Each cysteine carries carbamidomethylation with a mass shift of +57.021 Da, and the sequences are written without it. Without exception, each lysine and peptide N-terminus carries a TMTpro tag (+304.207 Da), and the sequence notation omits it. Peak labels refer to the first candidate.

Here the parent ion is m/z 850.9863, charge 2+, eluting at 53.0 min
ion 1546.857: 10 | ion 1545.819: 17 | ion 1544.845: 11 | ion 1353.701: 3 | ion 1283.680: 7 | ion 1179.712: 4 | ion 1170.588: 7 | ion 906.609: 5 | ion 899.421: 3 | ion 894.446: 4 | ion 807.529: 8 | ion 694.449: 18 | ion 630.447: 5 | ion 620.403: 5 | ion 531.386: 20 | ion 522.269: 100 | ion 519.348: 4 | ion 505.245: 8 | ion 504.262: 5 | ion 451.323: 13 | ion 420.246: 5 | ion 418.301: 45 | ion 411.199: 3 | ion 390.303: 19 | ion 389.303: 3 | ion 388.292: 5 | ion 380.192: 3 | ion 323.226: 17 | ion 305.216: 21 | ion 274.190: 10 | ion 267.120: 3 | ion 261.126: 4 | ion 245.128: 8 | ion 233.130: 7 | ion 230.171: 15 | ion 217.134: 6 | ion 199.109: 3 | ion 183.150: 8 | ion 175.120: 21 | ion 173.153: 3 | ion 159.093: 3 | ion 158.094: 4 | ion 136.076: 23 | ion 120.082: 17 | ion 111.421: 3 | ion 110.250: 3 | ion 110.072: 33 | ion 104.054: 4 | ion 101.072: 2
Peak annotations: 175.120 = y1 | 522.269 = y4 | 894.446 = y8 | 504.262 = y9 2+ | 1170.588 = y10 | 1283.680 = y11 | 418.301 = b1 | 531.386 = b2 | 694.449 = b3 | 807.529 = b4 | 906.609 = b5 | 1179.712 = b8 | 158.094 = y1-NH3 | 245.128 = y2-NH3 | 505.245 = y4-NH3 | 390.303 = a1 | 233.130 = int. PY-CO | 261.126 = int. PY | 136.076 = Y immonium | 305.216 = intact tag
Leading candidate: ILYIVASDPYSR 0.99
Explained intensity: 61% | Bond coverage: 7 of 11 | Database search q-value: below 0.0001 | Precursor neutral mass: 1699.958 Da

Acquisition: This sample is of Mus musculus origin. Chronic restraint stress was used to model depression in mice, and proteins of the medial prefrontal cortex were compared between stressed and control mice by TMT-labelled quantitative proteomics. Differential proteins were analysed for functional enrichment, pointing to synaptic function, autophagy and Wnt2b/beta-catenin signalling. Sample conditions: material: medial prefrontal cortex. Digestion: trypsin. Instrument | Orbitrap Fusion Lumos.